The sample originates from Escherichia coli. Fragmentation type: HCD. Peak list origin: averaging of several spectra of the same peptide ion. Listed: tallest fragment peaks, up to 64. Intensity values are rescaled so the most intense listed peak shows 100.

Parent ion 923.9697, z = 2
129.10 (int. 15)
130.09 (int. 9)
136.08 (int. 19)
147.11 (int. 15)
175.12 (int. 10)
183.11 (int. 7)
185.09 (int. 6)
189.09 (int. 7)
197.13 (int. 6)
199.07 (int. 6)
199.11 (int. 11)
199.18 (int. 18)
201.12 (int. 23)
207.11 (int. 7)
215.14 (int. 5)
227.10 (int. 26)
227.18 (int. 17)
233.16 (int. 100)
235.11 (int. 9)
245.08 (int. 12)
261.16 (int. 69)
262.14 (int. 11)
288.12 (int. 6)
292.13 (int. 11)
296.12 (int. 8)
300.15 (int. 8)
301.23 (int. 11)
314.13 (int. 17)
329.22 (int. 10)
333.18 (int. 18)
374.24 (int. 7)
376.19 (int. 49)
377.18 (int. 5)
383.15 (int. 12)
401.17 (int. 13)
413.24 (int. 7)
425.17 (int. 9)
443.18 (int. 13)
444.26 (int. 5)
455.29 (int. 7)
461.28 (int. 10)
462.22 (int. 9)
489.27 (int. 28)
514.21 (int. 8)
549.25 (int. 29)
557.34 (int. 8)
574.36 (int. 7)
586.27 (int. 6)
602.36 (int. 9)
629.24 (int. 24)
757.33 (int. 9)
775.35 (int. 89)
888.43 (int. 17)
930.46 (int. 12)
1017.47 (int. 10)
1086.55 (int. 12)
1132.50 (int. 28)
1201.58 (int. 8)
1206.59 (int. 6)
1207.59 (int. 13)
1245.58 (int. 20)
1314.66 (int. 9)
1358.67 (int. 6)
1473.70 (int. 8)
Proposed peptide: IFLDLLDELPESEADK
Estimated confidence: confident
Modified residues: none
Elemental formula: C83H131N17O30
Matched intensity: 74%
Residues whose order the peaks leave open: I1-F2, P10-E11
Peak identities: 129.10 is y1-H2O | 130.09 is y1-NH3 | 147.11 is y1 | 199.11 is int PE-CO | 199.18 is int LL-CO | 227.10 is int PE | 227.18 is int LL | 233.16 is a2 | 245.08 is int DE | 261.16 is b2 | 262.14 is y2 | 288.12 is int SEA | 296.12 is int PES-H2O | 314.13 is int PES | 333.18 is y3 | 374.24 is b3 | 376.19 is int FLD | 377.18 is int FLD isotope | 443.18 is int PESE | 455.29 is int LDLL | 461.28 is a4 | 462.22 is y4 | 489.27 is b4 | 514.21 is int PESEA | 549.25 is y5 | 574.36 is a5 | 602.36 is b5 | 629.24 is int PESEAD | 757.33 is y7-H2O | 775.35 is y7 | 888.43 is y8 | 1017.47 is y9 | 1132.50 is y10 | 1245.58 is y11 | 1358.67 is y12 | 1473.70 is y13